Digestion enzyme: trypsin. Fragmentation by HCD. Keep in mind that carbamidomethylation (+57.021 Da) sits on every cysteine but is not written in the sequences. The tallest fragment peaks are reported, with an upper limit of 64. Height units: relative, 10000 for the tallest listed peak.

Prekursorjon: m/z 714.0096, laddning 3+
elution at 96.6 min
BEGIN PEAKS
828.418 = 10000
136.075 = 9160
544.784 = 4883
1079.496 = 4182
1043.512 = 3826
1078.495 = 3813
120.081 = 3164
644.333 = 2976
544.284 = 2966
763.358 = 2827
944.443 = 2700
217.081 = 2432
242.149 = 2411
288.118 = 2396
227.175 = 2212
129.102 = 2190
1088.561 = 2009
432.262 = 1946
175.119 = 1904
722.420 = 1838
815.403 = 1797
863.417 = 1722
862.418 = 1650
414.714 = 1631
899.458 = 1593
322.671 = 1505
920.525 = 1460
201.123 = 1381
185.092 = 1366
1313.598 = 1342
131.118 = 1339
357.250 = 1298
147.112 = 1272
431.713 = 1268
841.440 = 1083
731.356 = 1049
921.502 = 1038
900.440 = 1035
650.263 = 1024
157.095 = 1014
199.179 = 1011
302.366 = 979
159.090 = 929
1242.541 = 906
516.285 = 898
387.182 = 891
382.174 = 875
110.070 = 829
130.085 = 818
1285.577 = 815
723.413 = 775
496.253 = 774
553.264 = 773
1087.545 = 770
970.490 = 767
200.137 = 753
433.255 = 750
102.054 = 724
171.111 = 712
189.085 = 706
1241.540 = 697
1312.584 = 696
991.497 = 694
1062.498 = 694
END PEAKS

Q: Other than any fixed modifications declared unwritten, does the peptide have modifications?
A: No, none.

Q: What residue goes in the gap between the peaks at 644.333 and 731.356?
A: gap=87.023; residue=serine (S); residue mass=87.032

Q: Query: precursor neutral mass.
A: Taking the proton mass 1.00728 off the m/z and then multiplying by 3 gives 2139.007 Da.

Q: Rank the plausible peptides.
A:
1. DRACFLVTDYAPSPDGSIR	0.99

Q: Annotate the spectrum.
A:
120.081,imm F
136.075,imm Y
157.095,int. PS-CO
175.119,y1
185.092,int. PS
189.085,int. TD-CO
201.123,int. VT
217.081,int. TD
322.671,y6++
382.174,b6++
414.714,y8++
431.713,b7++
432.262,y4
644.333,y6
650.263,b5
731.356,y7
763.358,b6
828.418,y8
862.418,b7
863.417,b7 isotope
899.458,y9
1062.498,y10
1078.495,b9
1079.496,b9 isotope
1241.540,b10
1242.541,b10 isotope
1312.584,b11

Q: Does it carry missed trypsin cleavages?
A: Yes, 1; the enzyme did not cut after R2.

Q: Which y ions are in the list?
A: y1, y4, y6, y7, y8, y9 and y10.

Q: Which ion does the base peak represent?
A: You are looking at y8 at m/z 828.418, which corresponds to the last 8 residues (PSPDGSIR), charge 1+.